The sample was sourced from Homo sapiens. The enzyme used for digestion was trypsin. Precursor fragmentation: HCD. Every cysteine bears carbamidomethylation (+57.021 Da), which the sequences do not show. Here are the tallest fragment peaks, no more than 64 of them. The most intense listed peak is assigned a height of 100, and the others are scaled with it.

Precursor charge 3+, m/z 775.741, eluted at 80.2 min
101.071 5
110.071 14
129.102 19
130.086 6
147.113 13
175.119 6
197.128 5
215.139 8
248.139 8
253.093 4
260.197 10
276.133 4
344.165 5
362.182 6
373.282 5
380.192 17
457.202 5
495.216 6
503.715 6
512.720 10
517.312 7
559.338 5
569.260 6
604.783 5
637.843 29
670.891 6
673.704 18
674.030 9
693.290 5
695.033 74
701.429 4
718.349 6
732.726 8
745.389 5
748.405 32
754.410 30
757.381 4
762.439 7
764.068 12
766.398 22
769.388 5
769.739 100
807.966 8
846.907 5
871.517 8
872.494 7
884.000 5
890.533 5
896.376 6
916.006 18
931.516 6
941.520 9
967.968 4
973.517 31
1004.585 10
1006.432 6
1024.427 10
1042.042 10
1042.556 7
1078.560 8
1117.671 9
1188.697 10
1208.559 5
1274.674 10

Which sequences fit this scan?
ELHDSEGQQLALNKEIM(+15.99)ILK
Probability correct: 0.99

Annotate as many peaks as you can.
mz,ion
147.113,y1+
260.197,y2+
373.282,y3+
762.439,y6+
890.533,y7+
1004.585,y8+
1117.671,y9+
559.338,y9++
1188.697,y10+
807.966,y14++
872.494,y15++
916.006,y16++
973.517,y17++
1042.042,y18++
695.033,y18+++
732.726,y19+++
380.192,b3+
495.216,b4+
896.376,b8+
1024.427,b9+
512.720,b9++
569.260,b10++
1208.559,b11+
604.783,b11++
718.349,b13++
846.907,b15++
129.102,y1-H2O+
130.086,y1-NH3+
884.000,y16-CH4SO++
941.520,y17-CH4SO++
362.182,b3-H2O+
693.290,b6-H2O+
1006.432,b9-H2O+
503.715,b9-H2O++
967.968,b17-H2O++
215.139,a2+
754.410,precursor-CH4SO+++
769.739,precursor-H2O+++
253.093,HD internal
101.071,imm(Q)
110.071,imm(H)